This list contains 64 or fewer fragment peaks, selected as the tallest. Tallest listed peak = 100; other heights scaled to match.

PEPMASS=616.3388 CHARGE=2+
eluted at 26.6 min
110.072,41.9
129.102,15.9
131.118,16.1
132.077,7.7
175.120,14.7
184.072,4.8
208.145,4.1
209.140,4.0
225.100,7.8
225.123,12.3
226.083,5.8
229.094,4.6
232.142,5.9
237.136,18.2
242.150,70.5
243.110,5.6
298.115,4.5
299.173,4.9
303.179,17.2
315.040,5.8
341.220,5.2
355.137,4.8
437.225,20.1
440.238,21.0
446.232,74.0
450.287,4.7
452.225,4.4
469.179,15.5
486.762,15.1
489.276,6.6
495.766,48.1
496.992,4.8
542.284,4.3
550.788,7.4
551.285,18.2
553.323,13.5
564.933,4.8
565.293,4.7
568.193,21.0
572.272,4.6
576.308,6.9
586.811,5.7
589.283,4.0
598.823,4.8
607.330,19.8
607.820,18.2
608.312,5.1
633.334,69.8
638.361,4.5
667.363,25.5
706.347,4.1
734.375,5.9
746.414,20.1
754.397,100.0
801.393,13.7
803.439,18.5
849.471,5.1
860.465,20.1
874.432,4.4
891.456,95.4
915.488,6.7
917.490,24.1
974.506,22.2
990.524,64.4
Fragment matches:
H immonium 110.072
y1 175.120
internal-VH-CO 209.140
internal-HS 225.100
b2-NH3 225.123
y2 232.142
internal-VH 237.136
b2 242.150
y3 303.179
b3 341.220
y8-H2O++ 437.225
y4 440.238
y8++ 446.232
internal-QVHS 452.225
y9-H2O++ 486.762
y9++ 495.766
y10-H2O++ 550.788
y10-NH3++ 551.285
y5 553.323
precursor-H2O++ 607.330
precursor-NH3++ 607.820
y6 667.363
y7 754.397
y8-NH3 874.432
y8 891.456
y9 990.524
Best candidate: LQVHSNLHAGR - 0.99
Mods: none
Theoretical neutral mass: 1230.6582 Da
Matched intensity: 65%
Cleavages seen: 9 of 10
Source protein: Basic helix-loop-helix ARNT-like protein 2 (BMAL2, Q8WYA1)
Location: 261-271
Organism: Homo sapiens
Residues the ladder does not order: L1-Q2

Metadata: The sample was sourced from Homo sapiens. Fragmentation technique: HCD.